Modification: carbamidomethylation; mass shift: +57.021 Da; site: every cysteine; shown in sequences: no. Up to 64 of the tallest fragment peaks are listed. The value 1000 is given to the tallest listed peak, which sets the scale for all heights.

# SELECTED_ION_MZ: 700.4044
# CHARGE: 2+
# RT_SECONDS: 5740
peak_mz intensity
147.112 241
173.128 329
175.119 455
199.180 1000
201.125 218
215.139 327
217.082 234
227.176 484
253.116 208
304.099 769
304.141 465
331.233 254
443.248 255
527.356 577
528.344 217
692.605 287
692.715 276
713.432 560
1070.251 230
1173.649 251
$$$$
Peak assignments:
- y1, 147.11
- y3, 331.23
- y5, 527.36
- y6, 713.43
- b2, 227.18
- b4, 443.25
- y2-NH3, 201.13
- a2, 199.18
- internal LT, 215.14
- internal TD, 217.08
Putative peptide: ILTDIMWPVIAK - near certain, 99%
Mods: none | Formula: C67H110N14O16S | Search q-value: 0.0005 | Protein: Bifunctional coenzyme A synthase (COASY, E1BEL9) | Taxon: Bos taurus

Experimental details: Sample origin: Bos taurus. Conditions of this sample: material: anterior pituitary; time: 21 weeks of age. The digest was prepared with trypsin. Instrument and fragmentation method: Q Exactive HF, HCD.